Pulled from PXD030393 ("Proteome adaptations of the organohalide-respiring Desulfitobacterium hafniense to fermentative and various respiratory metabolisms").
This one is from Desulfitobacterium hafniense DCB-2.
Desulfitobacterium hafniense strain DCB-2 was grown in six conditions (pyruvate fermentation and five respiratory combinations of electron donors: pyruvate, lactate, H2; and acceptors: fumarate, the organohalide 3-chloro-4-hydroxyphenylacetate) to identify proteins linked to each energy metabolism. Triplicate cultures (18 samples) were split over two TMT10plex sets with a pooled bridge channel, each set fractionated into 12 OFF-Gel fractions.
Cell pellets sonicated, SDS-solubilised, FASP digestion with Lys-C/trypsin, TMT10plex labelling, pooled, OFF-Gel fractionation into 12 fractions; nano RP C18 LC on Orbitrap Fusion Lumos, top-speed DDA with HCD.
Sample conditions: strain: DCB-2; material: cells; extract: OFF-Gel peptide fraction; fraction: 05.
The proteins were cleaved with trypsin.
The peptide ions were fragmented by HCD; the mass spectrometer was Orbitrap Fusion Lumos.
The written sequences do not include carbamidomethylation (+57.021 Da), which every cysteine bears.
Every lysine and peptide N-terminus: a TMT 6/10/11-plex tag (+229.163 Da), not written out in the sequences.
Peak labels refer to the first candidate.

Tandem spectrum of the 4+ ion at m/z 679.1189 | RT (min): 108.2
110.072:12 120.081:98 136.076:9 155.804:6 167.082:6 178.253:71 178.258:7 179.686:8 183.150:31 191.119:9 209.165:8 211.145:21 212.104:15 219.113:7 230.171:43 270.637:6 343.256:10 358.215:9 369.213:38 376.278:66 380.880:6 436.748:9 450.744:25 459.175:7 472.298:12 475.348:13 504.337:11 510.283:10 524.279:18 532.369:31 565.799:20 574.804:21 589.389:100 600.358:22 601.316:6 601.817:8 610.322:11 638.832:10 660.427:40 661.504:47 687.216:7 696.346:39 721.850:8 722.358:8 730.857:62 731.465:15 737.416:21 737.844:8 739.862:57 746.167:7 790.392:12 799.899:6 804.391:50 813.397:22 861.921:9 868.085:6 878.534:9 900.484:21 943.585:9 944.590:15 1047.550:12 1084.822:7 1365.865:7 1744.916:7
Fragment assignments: 376.278 is y1, 475.348 is y2, 532.369 is y3, 589.389 is y4, 660.427 is y5, 731.465 is y6, 878.534 is y7, 343.256 is b1, 472.298 is b2, 600.358 is b3, 737.416 is b4, 369.213 is b4^2, 900.484 is b5, 450.744 is b5^2, 1047.550 is b6, 524.279 is b6^2, 574.804 is b7^2, 610.322 is b8^2, 638.832 is b9^2, 696.346 is b10^2, 739.862 is b11^2, 813.397 is b12^2, 861.921 is b13^2, 565.799 is b7-H2O^2, 601.316 is b8-H2O^2, 730.857 is b11-H2O^2, 804.391 is b12-H2O^2, 183.150 is int. PI-CO, 191.119 is int. FA-CO, 211.145 is int. PI, 219.113 is int. FA, 358.215 is int. FPI, 110.072 is H immonium, 120.081 is F immonium, 136.076 is Y immonium, 230.171 is cleaved tag, 601.817 is b8-H2O^2 isotope
Candidate sequences:
1) IEQHYFTAGDSFPIFAAGGVK (99%)
PTMs: only the fixed ones
Chemical formula: C122[13C]8H191N27[15N]2O34
Monoisotopic mass: 2712.4317 Da
Backbone bonds with an ion: 20 of 20
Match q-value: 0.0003
Protein: Nitrilase/cyanide hydratase and apolipoprotein N-acyltransferase (Dhaf_0264, B8G0R3)
Protein positions: 120-140
Precursor neutral mass: 2712.446 Da
Order taken from the database: none